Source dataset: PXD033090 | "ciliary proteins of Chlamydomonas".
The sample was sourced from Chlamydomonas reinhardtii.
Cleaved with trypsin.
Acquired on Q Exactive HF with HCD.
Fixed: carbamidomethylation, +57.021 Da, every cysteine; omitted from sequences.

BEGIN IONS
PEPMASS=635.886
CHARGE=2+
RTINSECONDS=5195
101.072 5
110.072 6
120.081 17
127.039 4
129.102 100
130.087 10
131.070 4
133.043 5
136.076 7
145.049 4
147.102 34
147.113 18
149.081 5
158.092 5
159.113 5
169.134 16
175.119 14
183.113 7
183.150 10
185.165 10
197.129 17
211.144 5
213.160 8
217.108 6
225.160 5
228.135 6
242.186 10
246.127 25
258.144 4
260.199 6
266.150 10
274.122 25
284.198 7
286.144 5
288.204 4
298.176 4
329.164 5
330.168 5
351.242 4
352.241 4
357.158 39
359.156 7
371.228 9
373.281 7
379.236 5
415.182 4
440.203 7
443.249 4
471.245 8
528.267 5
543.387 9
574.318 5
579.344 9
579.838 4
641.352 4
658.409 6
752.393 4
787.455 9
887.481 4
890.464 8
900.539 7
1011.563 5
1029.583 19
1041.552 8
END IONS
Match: LKELEDGLLLK (prob. 99%)
Modifications: none
Molecular formula: C58H103N13O18
Theoretical neutral mass: 1269.7544 Da
Share of listed intensity explained: 38%
Bond coverage: 9 of 10
Precursor neutral mass: 1269.757 Da
Peak identities:
- y1 +K, 147.11
- y2 +L, 260.20
- y3 +L, 373.28
- y5 +GL, 543.39
- y6 +D, 658.41
- y7 +E, 787.46
- y8 +L, 900.54
- y9 +E, 1029.58
- y10++ +K, 579.34
- b2 +LK, 242.19
- b3 +E, 371.23
- b9, 1011.56
- y1-H2O, 129.10
- y1-NH3, 130.09
- b2-NH3, 225.16
- b5-H2O++, 298.18
- int. GLL, 284.20
- int. LEDG, 415.18